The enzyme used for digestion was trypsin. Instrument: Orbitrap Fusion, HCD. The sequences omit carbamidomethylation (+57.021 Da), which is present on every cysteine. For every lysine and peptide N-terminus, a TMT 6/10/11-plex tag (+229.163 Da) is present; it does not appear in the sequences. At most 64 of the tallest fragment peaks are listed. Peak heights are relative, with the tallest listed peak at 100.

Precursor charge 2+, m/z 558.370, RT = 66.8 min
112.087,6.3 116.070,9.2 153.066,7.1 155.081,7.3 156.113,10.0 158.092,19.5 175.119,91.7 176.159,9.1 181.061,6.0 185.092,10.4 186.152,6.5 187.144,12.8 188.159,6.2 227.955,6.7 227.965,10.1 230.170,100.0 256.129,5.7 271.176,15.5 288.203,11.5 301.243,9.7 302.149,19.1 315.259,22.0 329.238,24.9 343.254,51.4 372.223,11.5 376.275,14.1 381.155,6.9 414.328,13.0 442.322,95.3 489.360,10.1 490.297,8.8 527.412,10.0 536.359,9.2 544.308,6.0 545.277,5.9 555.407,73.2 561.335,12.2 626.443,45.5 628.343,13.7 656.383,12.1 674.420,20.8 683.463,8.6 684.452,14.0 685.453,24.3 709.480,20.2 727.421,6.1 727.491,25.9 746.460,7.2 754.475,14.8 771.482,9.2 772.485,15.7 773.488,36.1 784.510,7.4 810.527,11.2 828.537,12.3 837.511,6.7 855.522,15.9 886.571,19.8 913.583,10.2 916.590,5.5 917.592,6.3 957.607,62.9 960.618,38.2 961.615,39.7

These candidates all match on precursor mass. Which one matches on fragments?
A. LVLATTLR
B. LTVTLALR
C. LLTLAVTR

Option: A; peptide: LVLATTLR. The matched b and y ions number 12 for A, 5 for B and 3 for C.

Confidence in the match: 0.99
Labelled peaks: imm R-NH3 at 112.087, y1-NH3 at 158.092, y1 at 175.119, tag ion at 230.170, y2-NH3 at 271.176, y2 at 288.203, a1 at 315.259, b1 at 343.254, y3-NH3 at 372.223, a2 at 414.328, b2 at 442.322, y4 at 490.297, a3 at 527.412, y5-NH3 at 544.308, b3 at 555.407, y5 at 561.335, b4 at 626.443, y6 at 674.420, b5-H2O at 709.480, b5 at 727.491, y7 at 773.488, b6-H2O at 810.527, b6 at 828.537